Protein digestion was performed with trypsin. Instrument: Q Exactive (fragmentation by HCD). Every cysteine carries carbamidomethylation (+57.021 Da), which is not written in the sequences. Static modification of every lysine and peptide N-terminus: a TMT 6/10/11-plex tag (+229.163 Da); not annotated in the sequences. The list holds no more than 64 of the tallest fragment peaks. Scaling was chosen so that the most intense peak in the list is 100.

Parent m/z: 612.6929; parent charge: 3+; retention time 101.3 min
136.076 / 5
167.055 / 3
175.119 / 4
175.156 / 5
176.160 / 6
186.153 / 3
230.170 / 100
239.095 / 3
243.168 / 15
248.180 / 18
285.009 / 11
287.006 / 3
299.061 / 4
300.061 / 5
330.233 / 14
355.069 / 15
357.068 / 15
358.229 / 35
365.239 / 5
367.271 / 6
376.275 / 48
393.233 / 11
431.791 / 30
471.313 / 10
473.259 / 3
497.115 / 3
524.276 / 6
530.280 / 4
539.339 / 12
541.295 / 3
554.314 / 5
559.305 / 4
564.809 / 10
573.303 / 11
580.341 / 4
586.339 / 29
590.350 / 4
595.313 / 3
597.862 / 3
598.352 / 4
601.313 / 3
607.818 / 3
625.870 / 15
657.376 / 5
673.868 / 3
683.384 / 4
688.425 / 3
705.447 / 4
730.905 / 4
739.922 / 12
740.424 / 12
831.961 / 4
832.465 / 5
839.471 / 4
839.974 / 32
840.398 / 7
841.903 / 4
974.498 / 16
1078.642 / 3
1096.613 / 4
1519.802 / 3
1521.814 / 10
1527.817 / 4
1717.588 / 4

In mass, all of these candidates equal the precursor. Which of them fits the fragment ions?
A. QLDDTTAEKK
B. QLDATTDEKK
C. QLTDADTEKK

Selected: B, QLDATTDEKK.

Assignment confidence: confident
Annotation:
* 376.275 = y1
* 367.271 = y2(2+)
* 431.791 = y3(2+)
* 1078.642 = y5
* 590.350 = y6(2+)
* 625.870 = y7(2+)
* 683.384 = y8(2+)
* 739.922 = y9(2+)
* 358.229 = b1
* 471.313 = b2
* 586.339 = b3
* 657.376 = b4
* 974.498 = b7
* 730.905 = b9(2+)
* 330.233 = a1
* 230.170 = whole tag
* 740.424 = y9(2+) M+1